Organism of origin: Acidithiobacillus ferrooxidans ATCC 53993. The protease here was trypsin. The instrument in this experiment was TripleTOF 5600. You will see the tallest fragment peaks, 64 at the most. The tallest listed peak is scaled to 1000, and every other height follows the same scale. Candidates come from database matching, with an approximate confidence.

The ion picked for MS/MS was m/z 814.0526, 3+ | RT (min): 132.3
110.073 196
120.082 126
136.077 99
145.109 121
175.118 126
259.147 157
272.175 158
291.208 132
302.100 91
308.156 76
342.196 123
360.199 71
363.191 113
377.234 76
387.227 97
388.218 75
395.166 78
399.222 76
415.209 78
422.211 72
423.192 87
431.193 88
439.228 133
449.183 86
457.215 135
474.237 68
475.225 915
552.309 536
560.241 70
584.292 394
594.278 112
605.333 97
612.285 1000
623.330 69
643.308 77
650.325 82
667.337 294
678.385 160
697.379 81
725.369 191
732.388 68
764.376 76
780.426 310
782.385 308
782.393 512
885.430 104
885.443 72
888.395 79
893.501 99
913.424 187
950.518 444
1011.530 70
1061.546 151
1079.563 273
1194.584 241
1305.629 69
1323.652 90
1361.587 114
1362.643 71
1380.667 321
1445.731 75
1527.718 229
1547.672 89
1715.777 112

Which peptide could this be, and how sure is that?
(+144.10)-NTDHLGMFGEDEGLLDIYTR [very high]

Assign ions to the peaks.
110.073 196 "H immonium"
120.082 126 "F immonium"
136.077 99 "Y immonium"
145.109 121 "cleaved tag"
175.118 126 "y1"
259.147 157 "?"
272.175 158 "?"
291.208 132 "?"
302.100 91 "?"
308.156 76 "?"
342.196 123 "?"
360.199 71 "b2"
363.191 113 "b5^2"
377.234 76 "?"
387.227 97 "?"
388.218 75 "?"
395.166 78 "?"
399.222 76 "internal-GLLD"
415.209 78 "?"
422.211 72 "y3-NH3"
423.192 87 "?"
431.193 88 "?"
439.228 133 "y3"
449.183 86 "?"
457.215 135 "b7^2"
474.237 68 "?"
475.225 915 "b3"
552.309 536 "y4"
560.241 70 "?"
584.292 394 "a4"
594.278 112 "b4-H2O"
605.333 97 "?"
612.285 1000 "b4"
623.330 69 "?"
643.308 77 "?"
650.325 82 "y5-NH3"
667.337 294 "y5"
678.385 160 "?"
697.379 81 "?"
725.369 191 "b5"
732.388 68 "?"
764.376 76 "y13^2"
780.426 310 "y6"
782.385 308 "?"
782.393 512 "b6"
885.430 104 "a7"
885.443 72 "?"
888.395 79 "?"
893.501 99 "y7"
913.424 187 "b7"
950.518 444 "y8"
1011.530 70 "?"
1061.546 151 "y9-H2O"
1079.563 273 "y9"
1194.584 241 "y10"
1305.629 69 "y11-H2O"
1323.652 90 "y11"
1361.587 114 "b11"
1362.643 71 "y12-H2O"
1380.667 321 "y12"
1445.731 75 "?"
1527.718 229 "y13"
1547.672 89 "b13"
1715.777 112 "y15"